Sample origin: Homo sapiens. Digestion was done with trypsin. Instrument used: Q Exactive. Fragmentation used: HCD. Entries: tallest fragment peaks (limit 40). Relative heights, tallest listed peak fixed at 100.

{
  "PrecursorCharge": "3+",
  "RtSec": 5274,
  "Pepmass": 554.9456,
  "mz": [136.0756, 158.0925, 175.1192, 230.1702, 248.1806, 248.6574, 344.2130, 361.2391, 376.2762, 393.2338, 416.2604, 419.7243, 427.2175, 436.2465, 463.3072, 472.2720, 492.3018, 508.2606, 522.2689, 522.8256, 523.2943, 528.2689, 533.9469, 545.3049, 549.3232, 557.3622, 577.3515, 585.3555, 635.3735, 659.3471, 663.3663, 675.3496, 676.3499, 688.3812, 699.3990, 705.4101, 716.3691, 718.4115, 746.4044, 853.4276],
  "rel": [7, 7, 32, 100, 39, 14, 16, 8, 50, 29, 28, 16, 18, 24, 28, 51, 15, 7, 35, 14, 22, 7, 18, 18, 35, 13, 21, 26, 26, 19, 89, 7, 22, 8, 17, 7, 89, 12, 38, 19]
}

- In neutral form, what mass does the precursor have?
  Applying (m/z − 1.00728) × 3 yields 1661.815 Da.

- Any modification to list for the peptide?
  Yes, it bears a TMT 6/10/11-plex tag on the N-terminus and oxidation on M5.

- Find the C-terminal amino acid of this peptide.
  Arginine, i.e. R.

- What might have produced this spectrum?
  (tmt)-YVGNM(ox)HGNEALGR
P(correct): 0.99
Runners-up: nothing close

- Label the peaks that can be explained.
  136.0756 Imm-Y, 158.0925 y1-NH3, 175.1192 y1, 230.1702 cleaved tag, 393.2338 b1, 416.2604 y4, 427.2175 y8 2+, 492.3018 b2, 545.3049 y5, 549.3232 b3, 635.3735 a4, 659.3471 y6, 663.3663 b4, 716.3691 y7, 746.4044 b5-CH4SO, 853.4276 y8
Probably co-isolated: (tmt)-NQLNQEQNSK(tmt)/3 at m/z 554.31, with 376.2762 y1, 463.3072 y2, 472.2720 b2, 577.3515 y3, 585.3555 b3, 699.3990 b4, 705.4101 y4